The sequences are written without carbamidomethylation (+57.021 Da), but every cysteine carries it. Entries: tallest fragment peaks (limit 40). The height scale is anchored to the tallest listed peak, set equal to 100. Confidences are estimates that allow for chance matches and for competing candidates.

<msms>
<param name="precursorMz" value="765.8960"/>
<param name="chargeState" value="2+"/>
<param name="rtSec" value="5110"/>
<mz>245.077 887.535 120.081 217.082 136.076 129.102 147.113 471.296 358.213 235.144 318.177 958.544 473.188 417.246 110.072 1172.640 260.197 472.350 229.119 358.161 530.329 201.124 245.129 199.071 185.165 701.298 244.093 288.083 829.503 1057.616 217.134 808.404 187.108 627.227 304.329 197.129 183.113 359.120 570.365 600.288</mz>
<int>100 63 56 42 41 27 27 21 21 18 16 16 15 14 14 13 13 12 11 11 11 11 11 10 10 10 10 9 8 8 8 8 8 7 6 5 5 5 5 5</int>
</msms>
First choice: GDDENIPFLLVGNK (very likely, 90%)
Mods: none
Elemental formula: C68H107N17O23
Precursor error: +3.2 ppm
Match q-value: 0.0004
Peak labels:
m/z 120.081: F immonium
m/z 129.102: y(1)-18
m/z 147.113: y(1)
m/z 288.083: b(3)
m/z 318.177: y(3)
m/z 358.213: int(IPF)
m/z 359.120: int(DEN)
m/z 417.246: y(4)
m/z 471.296: int(IPFL)
m/z 530.329: y(5)
m/z 570.365: int(PFLLV)
m/z 627.227: b(6)-17
m/z 887.535: y(8)

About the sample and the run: The peptides result from digestion with trypsin. Spectra were acquired on Q Exactive.